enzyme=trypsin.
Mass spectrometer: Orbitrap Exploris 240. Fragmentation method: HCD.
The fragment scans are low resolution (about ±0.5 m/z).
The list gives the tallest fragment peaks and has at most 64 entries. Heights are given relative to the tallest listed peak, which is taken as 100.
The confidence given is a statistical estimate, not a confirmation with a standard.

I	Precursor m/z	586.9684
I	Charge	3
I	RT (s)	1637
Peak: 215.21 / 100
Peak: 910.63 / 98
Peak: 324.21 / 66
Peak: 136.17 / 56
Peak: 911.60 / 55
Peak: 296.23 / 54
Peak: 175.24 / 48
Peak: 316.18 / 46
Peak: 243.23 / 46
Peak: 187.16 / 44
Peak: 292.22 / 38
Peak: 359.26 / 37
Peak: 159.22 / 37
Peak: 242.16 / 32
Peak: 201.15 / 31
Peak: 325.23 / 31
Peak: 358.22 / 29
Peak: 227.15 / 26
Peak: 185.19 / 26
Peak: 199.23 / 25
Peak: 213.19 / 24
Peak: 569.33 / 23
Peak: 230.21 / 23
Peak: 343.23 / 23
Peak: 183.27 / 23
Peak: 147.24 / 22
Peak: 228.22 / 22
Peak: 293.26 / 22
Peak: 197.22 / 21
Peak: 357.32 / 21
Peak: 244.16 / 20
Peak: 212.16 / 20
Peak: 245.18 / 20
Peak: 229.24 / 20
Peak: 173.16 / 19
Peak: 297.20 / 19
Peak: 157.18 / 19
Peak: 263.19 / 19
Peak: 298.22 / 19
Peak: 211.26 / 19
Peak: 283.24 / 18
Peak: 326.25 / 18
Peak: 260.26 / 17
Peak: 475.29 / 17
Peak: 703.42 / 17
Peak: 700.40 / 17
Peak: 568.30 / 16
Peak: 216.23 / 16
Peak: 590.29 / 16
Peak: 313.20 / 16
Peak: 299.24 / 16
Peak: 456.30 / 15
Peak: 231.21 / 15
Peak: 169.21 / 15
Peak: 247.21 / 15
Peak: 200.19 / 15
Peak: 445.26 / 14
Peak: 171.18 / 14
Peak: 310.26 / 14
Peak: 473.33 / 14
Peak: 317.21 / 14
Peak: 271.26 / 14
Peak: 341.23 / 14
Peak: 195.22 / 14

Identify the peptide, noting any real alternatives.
{"LEDAEYKPLDPEAIR": "confident, 99%"}

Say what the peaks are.
- imm. Y, 136.17
- y1-H2O, 157.18
- y1, 175.24
- a2, 215.21
- b2, 243.23
- y2-NH3, 271.26
- b3, 358.22
- y3, 359.26
- y6, 700.40
- b6-H2O, 703.42
- y8, 910.63
- y8 M+1, 911.60